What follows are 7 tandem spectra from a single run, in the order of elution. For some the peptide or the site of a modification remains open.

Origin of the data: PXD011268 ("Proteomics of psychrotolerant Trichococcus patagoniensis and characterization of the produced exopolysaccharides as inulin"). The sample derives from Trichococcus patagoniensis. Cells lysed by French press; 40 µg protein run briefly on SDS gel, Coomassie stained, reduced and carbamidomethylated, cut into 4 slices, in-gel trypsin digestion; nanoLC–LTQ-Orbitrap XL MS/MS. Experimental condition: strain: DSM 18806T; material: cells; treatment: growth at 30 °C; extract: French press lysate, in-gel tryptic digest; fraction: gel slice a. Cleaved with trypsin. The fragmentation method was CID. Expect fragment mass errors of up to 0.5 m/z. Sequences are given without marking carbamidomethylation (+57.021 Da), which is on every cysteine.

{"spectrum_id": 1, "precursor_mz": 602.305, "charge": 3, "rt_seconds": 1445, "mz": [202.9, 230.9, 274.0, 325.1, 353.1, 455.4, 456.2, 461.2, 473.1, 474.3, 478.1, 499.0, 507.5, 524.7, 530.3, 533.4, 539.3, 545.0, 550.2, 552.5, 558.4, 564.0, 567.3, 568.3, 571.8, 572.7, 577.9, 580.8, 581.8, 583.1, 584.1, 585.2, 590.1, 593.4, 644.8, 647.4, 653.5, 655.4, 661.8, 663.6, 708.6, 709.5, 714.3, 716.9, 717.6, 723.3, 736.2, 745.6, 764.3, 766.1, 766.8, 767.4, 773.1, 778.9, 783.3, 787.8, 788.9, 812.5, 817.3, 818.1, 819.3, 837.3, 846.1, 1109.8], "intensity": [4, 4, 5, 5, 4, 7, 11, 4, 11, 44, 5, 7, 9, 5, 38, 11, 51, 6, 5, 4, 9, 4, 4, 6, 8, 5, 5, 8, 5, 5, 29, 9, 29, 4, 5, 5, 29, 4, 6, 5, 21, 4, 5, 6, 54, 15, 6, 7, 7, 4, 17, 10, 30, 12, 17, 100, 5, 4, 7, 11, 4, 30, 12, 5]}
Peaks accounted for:
  507.5 y9++
  571.8 y10++ +E
  653.5 y11++ +Y
  717.6 y12++ +Q
  766.8 y13++ +V
  846.1 y15++ +GT
  708.6 y12-H2O++
Ranked matches:
- LGTVQYEGNHQVFVGR picked at isotope +1	possible, 50%
- LGTVQYEGNHQ(+0.98)VFVGR	unlikely, 25%
- LGTVQ(+0.98)YEGNHQVFVGR	unlikely, 10%

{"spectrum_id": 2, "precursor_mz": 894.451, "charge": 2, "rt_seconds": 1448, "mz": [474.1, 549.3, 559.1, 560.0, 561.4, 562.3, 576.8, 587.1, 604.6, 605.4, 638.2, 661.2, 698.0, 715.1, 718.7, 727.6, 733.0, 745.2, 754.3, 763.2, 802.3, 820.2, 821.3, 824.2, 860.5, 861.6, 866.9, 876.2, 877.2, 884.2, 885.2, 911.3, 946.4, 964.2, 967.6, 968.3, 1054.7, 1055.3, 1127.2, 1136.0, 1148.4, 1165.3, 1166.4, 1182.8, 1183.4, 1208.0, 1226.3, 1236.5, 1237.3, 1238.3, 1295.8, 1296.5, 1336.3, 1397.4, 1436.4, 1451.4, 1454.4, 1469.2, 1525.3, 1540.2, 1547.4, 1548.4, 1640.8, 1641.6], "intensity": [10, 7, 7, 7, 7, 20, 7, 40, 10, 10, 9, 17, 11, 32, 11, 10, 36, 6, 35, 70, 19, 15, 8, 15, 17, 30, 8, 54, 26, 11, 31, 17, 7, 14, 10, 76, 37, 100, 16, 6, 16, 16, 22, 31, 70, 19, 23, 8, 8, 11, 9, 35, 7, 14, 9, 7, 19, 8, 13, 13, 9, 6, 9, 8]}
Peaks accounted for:
  562.3 y5+
  661.2 y6+ +V
  824.2 y7+ +Y
  911.3 y8+ +S
  968.3 y9+ +G
  1055.3 y10+ +S
  1183.4 y11+ +Q
  1296.5 y12+ +L
  1397.4 y13+ +T
  1454.4 y14+ +G
  763.2 y15++ +A
  605.4 b6+
  733.0 b7+ +Q
  820.2 b8+ +S
  964.2 b10+ +GS
  1127.2 b11+ +Y
  1226.3 b12+ +V
  1165.3 y11-H2O+
  1166.4 y11-NH3+
  474.1 b5-H2O+
  587.1 b6-H2O+
  715.1 b7-H2O+
  802.3 b8-H2O+
  946.4 b10-H2O+
  1451.4 b14-H2O+
  885.2 p-H2O++
  821.3 b8+ 13C
Ranked matches:
- VYAGTLQSGSYVQN(+0.98)ATK	likely, 75%
- VYAGTLQSGSYVQ(+0.98)NATK	unlikely, 20%
Positional isomers that this scan does not fully resolve.
Protein: Elongation factor G (fusA, A0A2T5IP98)
Species: Trichococcus patagoniensis

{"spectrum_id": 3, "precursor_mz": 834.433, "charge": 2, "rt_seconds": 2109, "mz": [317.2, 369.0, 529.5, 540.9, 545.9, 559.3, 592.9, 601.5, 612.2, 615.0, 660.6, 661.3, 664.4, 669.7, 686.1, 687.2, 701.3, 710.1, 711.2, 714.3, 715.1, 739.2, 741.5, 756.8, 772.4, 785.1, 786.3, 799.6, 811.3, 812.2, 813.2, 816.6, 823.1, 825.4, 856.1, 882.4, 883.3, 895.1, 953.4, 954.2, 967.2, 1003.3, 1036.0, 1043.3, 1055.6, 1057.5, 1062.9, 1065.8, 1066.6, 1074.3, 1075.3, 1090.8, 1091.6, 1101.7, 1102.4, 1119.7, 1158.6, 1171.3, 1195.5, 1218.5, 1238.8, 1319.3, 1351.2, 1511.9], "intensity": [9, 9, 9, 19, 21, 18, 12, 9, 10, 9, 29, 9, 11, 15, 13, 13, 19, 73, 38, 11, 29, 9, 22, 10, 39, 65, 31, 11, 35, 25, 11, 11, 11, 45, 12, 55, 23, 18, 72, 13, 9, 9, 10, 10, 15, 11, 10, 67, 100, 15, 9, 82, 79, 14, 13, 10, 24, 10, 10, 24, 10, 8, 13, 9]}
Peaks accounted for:
  317.2 y3+ +AAR
  664.4 y6+ +AYL
  811.3 y7+ +F
  882.4 y8+ +A
  953.4 y9+ +A
  1090.8 y10+ +H
  545.9 y10++
  1218.5 y11+ +Q
  1319.3 y12+ +T
  660.6 y12++
  710.1 y13++ +V
  714.3 b6+
  785.1 b7+ +A
  1003.3 b9+ +AF
  1074.3 b10+ +A
  559.3 b5-H2O+
  686.1 a6+
  786.3 b7+ 13C
  883.3 y8+ 13C
  1075.3 b10+ 13C
Ranked matches:
- TFVTQHAAFAYLAAR picked at isotope +1	probable, 85%
Modifications: none
Theoretical neutral mass: 1665.8627 Da
Protein: Zinc transport system substrate-binding protein (C8U37_1051, A0A2T5IMP8)
Species: Trichococcus patagoniensis

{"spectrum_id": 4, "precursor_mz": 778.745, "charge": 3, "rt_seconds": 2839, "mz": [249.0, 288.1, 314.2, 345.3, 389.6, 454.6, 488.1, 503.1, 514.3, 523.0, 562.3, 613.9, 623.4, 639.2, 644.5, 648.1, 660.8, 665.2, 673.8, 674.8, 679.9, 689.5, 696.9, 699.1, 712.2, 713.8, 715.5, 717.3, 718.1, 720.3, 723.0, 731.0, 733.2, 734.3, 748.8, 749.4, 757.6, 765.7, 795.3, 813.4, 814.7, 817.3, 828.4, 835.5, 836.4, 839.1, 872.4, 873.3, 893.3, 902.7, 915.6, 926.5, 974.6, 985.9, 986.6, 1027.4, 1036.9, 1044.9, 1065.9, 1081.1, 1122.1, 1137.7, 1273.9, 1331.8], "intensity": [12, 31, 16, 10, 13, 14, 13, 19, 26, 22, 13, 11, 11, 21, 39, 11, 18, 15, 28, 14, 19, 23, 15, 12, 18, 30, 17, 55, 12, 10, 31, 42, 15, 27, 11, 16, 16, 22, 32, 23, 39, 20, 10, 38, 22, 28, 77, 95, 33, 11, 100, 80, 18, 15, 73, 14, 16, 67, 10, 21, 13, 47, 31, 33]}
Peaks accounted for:
  288.1 y2+ +LR
  717.3 y6+
  974.6 y8+ +QE
  1137.7 y9+ +Y
  731.0 y12++ +IPL
  503.1 b4+
  689.5 b6+ +DA
  873.3 b8+ +AI
  986.6 b9+ +I
  828.4 y7-H2O+
  835.5 b15-H2O++
Ranked matches:
- LIM(+15.99)EDAAIIPLYQEAETQLR picked at isotope +1	likely, 75%

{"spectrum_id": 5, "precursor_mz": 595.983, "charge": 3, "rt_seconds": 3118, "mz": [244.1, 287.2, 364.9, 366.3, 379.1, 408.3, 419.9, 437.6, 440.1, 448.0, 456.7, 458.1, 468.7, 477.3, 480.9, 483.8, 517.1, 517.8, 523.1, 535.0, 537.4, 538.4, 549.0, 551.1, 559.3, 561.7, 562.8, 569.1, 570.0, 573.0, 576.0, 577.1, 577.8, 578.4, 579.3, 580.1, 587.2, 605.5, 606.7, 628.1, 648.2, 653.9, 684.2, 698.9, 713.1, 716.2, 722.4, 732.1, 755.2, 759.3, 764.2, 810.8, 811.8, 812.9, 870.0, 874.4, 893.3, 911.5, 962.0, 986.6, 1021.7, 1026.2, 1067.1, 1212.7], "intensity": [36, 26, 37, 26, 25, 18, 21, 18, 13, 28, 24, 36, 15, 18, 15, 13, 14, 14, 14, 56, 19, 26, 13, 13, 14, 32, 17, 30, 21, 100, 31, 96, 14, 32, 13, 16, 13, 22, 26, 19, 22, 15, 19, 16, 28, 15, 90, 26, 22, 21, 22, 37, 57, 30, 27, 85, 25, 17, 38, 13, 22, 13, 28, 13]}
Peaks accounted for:
  573.0 y5+
  287.2 y5++
  759.3 y6+ +W
  874.4 y7+ +D
  437.6 y7++
  722.4 y12++
  911.5 b8+
  456.7 b8++
  1212.7 b10+ +DW
  606.7 b10++
Ranked matches:
- LLDDLELVDWPESIK picked at isotope +1	confident, 99%
Modifications: none
Theoretical neutral mass: 1783.9244 Da
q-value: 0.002
Protein: Leucine--tRNA ligase (leuS, A0A2T5IKM5)
Species: Trichococcus patagoniensis

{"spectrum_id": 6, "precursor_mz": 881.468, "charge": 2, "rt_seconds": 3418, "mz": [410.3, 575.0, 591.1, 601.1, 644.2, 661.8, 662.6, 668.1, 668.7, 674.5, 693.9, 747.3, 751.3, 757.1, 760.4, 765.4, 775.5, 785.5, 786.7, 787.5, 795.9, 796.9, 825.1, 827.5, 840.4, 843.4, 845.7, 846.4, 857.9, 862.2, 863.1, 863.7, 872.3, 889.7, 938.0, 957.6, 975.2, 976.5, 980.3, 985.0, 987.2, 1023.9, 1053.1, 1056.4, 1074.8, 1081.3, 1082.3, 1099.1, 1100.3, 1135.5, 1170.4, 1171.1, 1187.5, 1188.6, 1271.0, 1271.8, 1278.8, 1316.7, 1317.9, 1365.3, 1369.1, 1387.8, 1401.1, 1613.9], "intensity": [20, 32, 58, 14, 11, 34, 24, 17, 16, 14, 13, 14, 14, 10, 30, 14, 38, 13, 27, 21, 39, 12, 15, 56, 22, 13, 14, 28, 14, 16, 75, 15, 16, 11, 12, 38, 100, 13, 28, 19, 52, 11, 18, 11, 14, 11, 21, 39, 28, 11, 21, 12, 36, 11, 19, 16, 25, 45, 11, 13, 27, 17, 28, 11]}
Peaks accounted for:
  591.1 y5+
  775.5 y7+ +LA
  846.4 y8+ +A
  975.2 y9+ +E
  1187.5 y11+ +LV
  1316.7 y12+ +E
  795.9 y15++ +TTA
  575.0 b6+
  987.2 b10+
  644.2 y6-H2O+
  1056.4 y10-H2O+
  1082.3 b11-H2O+
  872.3 p-H2O++
  1188.6 y11+ 13C
Ranked matches:
- GN(+0.98)TTAELVEALATEITK	likely, 65%
- GNTTAELVEALATEITK picked at isotope +1	unlikely, 25%
Deamidation and a 13C precursor both add about 1 Da.
Protein: Aldehyde-alcohol dehydrogenase (C8U37_1337, A0A2T5I843)
Species: Trichococcus patagoniensis

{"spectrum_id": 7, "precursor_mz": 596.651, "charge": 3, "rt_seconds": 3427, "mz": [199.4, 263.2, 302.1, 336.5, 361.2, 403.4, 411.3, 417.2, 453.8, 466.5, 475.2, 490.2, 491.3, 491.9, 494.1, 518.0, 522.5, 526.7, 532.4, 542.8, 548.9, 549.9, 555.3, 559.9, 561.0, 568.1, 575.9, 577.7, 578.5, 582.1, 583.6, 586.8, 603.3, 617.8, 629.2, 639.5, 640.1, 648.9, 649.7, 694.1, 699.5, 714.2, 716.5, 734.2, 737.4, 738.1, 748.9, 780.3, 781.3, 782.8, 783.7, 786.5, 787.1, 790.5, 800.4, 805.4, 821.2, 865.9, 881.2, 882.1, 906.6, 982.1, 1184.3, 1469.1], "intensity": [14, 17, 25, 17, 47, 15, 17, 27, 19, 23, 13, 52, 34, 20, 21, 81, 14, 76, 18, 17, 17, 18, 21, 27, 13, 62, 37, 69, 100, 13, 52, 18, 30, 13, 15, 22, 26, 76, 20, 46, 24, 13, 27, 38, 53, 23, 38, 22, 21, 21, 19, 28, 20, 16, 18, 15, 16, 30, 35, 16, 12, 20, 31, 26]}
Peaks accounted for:
  361.2 y3+ +ADR
  490.2 y4+ +E
  603.3 y5+ +L
  302.1 y5++
  734.2 y6+ +M
  805.4 y7+ +A
  403.4 y7++
  906.6 y8+ +T
  453.8 y8++
  559.9 y10++ +LV
  737.4 y13++ +PEE
  787.1 y14++ +V
  411.3 b4+
  881.2 b8+
  491.9 b9++ +T
  714.2 b13++
  882.1 b8+ 13C
Ranked matches:
- LTVPEELVTAMLEADR picked at isotope +1	confident, 99%
Modifications: none
Theoretical neutral mass: 1785.9183 Da
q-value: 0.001
Protein: Glutamine--fructose-6-phosphate aminotransferase [isomerizing] (glmS, A0A2T5INW7)
Species: Trichococcus patagoniensis